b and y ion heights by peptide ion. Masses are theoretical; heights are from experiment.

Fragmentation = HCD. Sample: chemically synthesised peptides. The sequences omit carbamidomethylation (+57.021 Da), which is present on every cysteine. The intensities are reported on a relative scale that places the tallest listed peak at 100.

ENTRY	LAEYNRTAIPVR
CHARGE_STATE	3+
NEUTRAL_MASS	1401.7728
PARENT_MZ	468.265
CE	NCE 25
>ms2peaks
175.119 <3%> (y1)
185.128 <19%> (b2)
186.124 <2%> (y3++)
314.171 <2%> (b3)
371.240 <11%> (y3)
460.235 <1%> (b8++)
463.780 <5%> (y8++)
484.324 <2%> (y4)
545.312 <22%> (y9++)
609.833 <100%> (y10++)
645.352 <75%> (y11++)
919.463 <2%> (b8)
//

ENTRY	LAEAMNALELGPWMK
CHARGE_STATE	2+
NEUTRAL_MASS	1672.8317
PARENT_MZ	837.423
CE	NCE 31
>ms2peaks
147.113 <54%> (y1)
185.128 <72%> (b2)
278.153 <19%> (y2)
314.171 <36%> (b3)
385.208 <33%> (b4)
516.249 <6%> (b5)
561.285 <60%> (y4)
618.307 <100%> (y5)
630.292 <7%> (b6)
701.329 <19%> (b7)
731.391 <63%> (y6)
860.433 <67%> (y7)
973.518 <65%> (y8)
1044.555 <52%> (y9)
1158.598 <76%> (y10)
1289.638 <38%> (y11)
1360.675 <34%> (y12)
1489.718 <8%> (y13)
//

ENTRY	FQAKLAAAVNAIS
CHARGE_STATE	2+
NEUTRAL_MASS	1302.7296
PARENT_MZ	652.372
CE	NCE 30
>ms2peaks
106.050 <2%> (y1)
219.134 <19%> (y2)
276.134 <27%> (b2)
290.171 <2%> (y3)
347.171 <8%> (b3)
401.235 <18%> (b8++)
404.214 <1%> (y4)
450.769 <34%> (b9++)
475.266 <3%> (b4)
507.790 <100%> (b10++)
543.309 <70%> (b11++)
588.350 <5%> (b5)
599.851 <3%> (b12++)
659.388 <9%> (b6)
730.425 <11%> (b7)
801.462 <35%> (b8)
829.478 <1%> (y9)
900.530 <32%> (b9)
1014.573 <8%> (b10)
1028.610 <2%> (y11)
1085.610 <27%> (b11)
//

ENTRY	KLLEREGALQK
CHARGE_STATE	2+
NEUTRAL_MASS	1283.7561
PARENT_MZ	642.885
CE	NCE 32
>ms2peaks
147.113 <46%> (y1)
242.186 <13%> (b2)
275.171 <25%> (y2)
355.270 <5%> (b3)
388.255 <13%> (y3)
449.261 <16%> (b8++)
459.293 <3%> (y4)
505.803 <20%> (b9++)
516.314 <10%> (y5)
522.296 <11%> (y9++)
569.833 <33%> (b10++)
578.838 <26%> (y10++)
640.414 <8%> (b5)
645.357 <7%> (y6)
801.458 <13%> (y7)
826.478 <7%> (b7)
897.515 <52%> (b8)
930.500 <30%> (y8)
1010.599 <100%> (b9)
1043.584 <82%> (y9)
1138.658 <38%> (b10)
1156.668 <54%> (y10)
//

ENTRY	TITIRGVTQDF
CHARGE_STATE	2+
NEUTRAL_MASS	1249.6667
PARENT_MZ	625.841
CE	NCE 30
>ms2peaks
166.086 <39%> (y1)
215.139 <39%> (b2)
281.113 <37%> (y2)
316.187 <7%> (b3)
585.372 <8%> (b5)
741.462 <31%> (b7)
822.410 <10%> (y7)
842.509 <13%> (b8)
935.495 <14%> (y8)
970.568 <34%> (b9)
1036.542 <100%> (y9)
1085.595 <22%> (b10)
//

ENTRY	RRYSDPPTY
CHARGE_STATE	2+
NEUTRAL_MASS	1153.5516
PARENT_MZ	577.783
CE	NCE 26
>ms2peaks
182.081 <1%> (y1)
339.670 <7%> (b5++)
380.182 <3%> (y3)
477.234 <100%> (y4)
487.246 <1%> (b8++)
678.332 <83%> (b5)
//

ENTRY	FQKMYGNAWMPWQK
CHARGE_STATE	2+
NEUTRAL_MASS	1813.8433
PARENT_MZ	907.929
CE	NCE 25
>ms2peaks
147.113 <6%> (y1)
275.171 <11%> (y2)
276.134 <38%> (b2)
404.229 <13%> (b3)
461.251 <6%> (y3)
535.270 <27%> (b4)
558.303 <100%> (y4)
689.344 <15%> (y5)
698.333 <15%> (b5)
755.354 <3%> (b6)
770.365 <49%> (y12++)
834.395 <4%> (y13++)
834.876 <7%> (b13++)
869.397 <4%> (b7)
875.423 <12%> (y6)
940.435 <6%> (b8)
946.460 <8%> (y7)
1060.503 <6%> (y8)
1117.525 <33%> (y9)
1126.514 <10%> (b9)
1257.554 <37%> (b10)
1280.588 <38%> (y10)
1411.629 <37%> (y11)
1539.724 <16%> (y12)
1668.745 <4%> (b13)
//